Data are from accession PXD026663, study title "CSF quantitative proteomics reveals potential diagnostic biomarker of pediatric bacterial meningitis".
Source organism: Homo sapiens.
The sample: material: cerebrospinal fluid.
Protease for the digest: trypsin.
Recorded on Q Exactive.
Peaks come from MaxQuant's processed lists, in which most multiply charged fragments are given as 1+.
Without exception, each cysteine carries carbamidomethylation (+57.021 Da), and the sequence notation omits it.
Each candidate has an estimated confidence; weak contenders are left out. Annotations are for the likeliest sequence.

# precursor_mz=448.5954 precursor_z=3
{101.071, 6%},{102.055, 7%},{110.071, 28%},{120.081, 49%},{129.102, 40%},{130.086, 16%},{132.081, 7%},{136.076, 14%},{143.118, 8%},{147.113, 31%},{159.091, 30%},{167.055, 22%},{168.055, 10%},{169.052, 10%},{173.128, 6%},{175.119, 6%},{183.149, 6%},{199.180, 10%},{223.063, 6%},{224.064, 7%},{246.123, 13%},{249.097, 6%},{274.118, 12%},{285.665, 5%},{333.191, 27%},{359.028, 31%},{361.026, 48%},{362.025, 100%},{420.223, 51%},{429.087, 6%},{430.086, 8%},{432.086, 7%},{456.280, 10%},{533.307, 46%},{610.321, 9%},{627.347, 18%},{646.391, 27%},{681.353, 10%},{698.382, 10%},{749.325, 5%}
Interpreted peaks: 147.113 -> y1 | 333.191 -> y2 | 420.223 -> y3 | 533.307 -> y4 | 646.391 -> y5 | 456.280 -> b4 | 285.665 -> b5^2 | 627.347 -> b6 | 698.382 -> b7 | 129.102 -> y1-H2O | 130.086 -> y1-NH3 | 610.321 -> b6-NH3 | 681.353 -> b7-NH3 | 102.055 -> Imm-E | 159.091 -> Imm-W
Proposed peptide: KVVENGALLSWK [firm, 99%]
PTMs: none
Calculated monoisotopic mass: 1342.7609 Da
Mass error: +2.6 ppm
Explained intensity: 44%
Bonds covered: 8 of 11
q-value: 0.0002